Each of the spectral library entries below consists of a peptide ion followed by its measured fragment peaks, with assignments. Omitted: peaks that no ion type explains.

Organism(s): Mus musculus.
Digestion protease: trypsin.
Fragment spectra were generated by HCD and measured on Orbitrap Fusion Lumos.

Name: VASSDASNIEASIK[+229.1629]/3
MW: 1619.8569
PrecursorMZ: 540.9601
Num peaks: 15
143.118 71 a2
171.113 62 b2
230.170 317 cleaved tag
361.135 35 internal ASSD
376.276 999 y1
460.204 40 b5
489.360 205 y2
576.392 257 y3
629.419 35 y4-H2O
647.429 267 y4
714.306 36 b8-H2O
732.316 36 b8
758.463 51 y5-H2O
776.472 116 y5
845.401 29 b9
Confidence: very strong

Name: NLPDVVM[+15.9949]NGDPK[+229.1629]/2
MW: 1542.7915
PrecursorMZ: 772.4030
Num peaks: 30
185.092 22 internal PD-CO
200.139 116 a2
213.087 248 internal PD
228.134 34 b2
230.170 106 cleaved tag
262.086 13 internal M[+15.9949]N
312.155 218 internal PDV
325.188 13 b3
376.276 79 y1
411.224 54 internal PDVV
423.187 14 b4-NH3
434.134 15 internal M[+15.9949]NGD
473.328 999 y2
494.260 16 y7-H2O^2
511.286 13 a5
539.283 13 b5
558.259 21 internal PDVVM[+15.9949]
588.355 23 y3
626.838 11 y10-CH4SO^2
645.376 54 y4
658.841 12 y10^2
742.392 18 y5-NH3
759.419 102 y5
842.456 109 y6-CH4SO
906.454 75 y6
941.523 76 y7-CH4SO
1005.521 39 y7
1040.592 19 y8-CH4SO
1155.616 11 y9-CH4SO
1252.670 29 y10-CH4SO
Confidence: very strong

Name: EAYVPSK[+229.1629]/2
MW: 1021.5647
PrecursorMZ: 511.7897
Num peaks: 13
136.076 467 Y immonium
173.092 71 a2
183.076 69 b2-H2O
201.087 228 b2
230.170 67 cleaved tag
346.140 41 b3-H2O
364.151 90 b3
376.276 173 y1
463.308 179 y2
542.350 26 y3-H2O
560.361 999 y3
659.429 62 y4
822.492 10 y5
Confidence: very strong

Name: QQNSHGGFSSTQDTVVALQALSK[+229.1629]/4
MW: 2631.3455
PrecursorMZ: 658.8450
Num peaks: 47
120.081 48 F immonium
157.134 93 internal AL-CO
185.128 51 internal AL
217.082 45 internal DT
230.114 36 internal TQ
230.170 142 cleaved tag
240.098 35 b2-NH3
242.150 86 internal LQ
257.125 41 b2
313.187 57 internal ALQ
327.130 74 internal TQD-H2O
345.141 60 internal TQD
376.276 452 y1
379.242 35 y5-H2O^2
463.308 999 y2
557.240 57 b11-H2O^2
558.382 33 y3-H2O
576.392 643 y3
578.232 35 b5-NH3
621.269 54 b12-H2O^2
630.275 38 b12^2
647.429 557 y4
678.782 118 b13-H2O^2
687.788 112 b13^2
692.275 66 b7-NH3
729.306 264 b14-H2O^2
729.806 291 b14-H2O^2 13C
738.311 126 b14^2
757.476 32 y5-H2O
758.462 145 y5-NH3
775.488 246 y5
778.839 82 b15-H2O^2
779.340 94 b15-NH3^2
787.845 43 b15^2
788.346 57 b15^2 13C
839.344 138 b8-NH3
856.370 61 b8
888.571 83 y6
926.377 114 b9-NH3
943.402 44 b9
959.608 56 y7
1012.424 34 b10-H2O
1013.410 55 b10-NH3
1113.471 52 b11-H2O
1114.461 57 b11-NH3
1131.481 55 b11
1242.517 39 b12-NH3
Confidence: very strong

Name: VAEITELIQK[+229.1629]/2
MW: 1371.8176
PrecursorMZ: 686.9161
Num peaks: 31
143.118 176 a2
171.113 457 b2
197.129 123 internal IT-H2O
201.087 147 internal AE
213.087 42 internal TE-H2O
215.139 137 internal IT
225.123 40 internal EI-H2O
230.170 466 cleaved tag
231.098 152 internal TE
243.134 78 internal EI
272.161 56 a3
300.156 480 b3
314.171 57 internal AEI
326.171 157 internal EIT-H2O
344.182 196 internal EIT
376.276 860 y1
385.245 48 a4
413.240 52 b4
486.324 79 y2-H2O
487.308 204 y2-NH3
496.277 47 b5-H2O
504.335 999 y2
514.288 42 b5
617.419 874 y3
625.319 63 b6-H2O
730.503 537 y4
841.535 61 y5-H2O
859.545 345 y5
942.583 43 y6-H2O
960.593 621 y6
1073.677 93 y7
Confidence: very strong